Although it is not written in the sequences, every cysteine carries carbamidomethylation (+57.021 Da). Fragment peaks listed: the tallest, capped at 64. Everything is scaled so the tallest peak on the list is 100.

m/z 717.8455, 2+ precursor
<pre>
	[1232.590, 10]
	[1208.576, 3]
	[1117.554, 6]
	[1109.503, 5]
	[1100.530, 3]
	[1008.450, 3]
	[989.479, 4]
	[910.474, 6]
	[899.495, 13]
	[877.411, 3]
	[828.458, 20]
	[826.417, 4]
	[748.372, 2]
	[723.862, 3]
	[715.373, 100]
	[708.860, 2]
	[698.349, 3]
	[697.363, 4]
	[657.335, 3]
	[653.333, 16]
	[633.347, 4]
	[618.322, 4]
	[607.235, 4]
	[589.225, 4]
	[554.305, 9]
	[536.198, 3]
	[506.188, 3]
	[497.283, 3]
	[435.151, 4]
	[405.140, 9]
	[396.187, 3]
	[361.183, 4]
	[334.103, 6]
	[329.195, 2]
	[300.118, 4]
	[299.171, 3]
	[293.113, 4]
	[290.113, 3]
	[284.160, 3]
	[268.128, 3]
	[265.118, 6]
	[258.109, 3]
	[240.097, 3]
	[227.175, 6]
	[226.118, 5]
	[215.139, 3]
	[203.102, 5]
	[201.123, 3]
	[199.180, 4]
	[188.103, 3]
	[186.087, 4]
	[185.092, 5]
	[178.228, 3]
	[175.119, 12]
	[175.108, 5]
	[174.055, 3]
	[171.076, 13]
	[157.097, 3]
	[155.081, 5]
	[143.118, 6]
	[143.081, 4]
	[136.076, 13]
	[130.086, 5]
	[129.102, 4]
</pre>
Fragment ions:
y1+	175.119
y3+	361.183
y6+	618.322
y7+	715.373
y8+	828.458
y9+	899.495
y10+	1117.554
y11+	1232.590
b2+	203.102
b4+	536.198
b5+	607.235
y7-H2O+	697.363
y7-NH3+	698.349
y10-NH3+	1100.530
b2-H2O+	185.092
b3-H2O+	300.118
b5-H2O+	589.225
a2+	175.108
internal-VG-CO	129.102
internal-VG	157.097
internal-W[+31.9898]A	290.113
internal-DW[+31.9898]	334.103
internal-DW[+31.9898]A	405.140
internal-TDW[+31.9898]	435.151
internal-TDW[+31.9898]A	506.188
What it could be: {"TTDW[+31.9898]ALPSAVGER": "90%"}
Modified residues: dioxidation on W4; Calculated monoisotopic mass: 1433.6787 Da; Mass error: -1.5 ppm; Explained intensity: 57%; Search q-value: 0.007; Source protein: Cartilage intermediate layer protein 2 (CILP2, Q8IUL8); Precursor neutral mass: 1433.676 Da; Residues whose order the peaks leave open: S8-V10, G11-E12

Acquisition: The sample derives from Homo sapiens. Digested with trypsin. The fragmentation method was HCD, and the measurements were made on Orbitrap Fusion Lumos.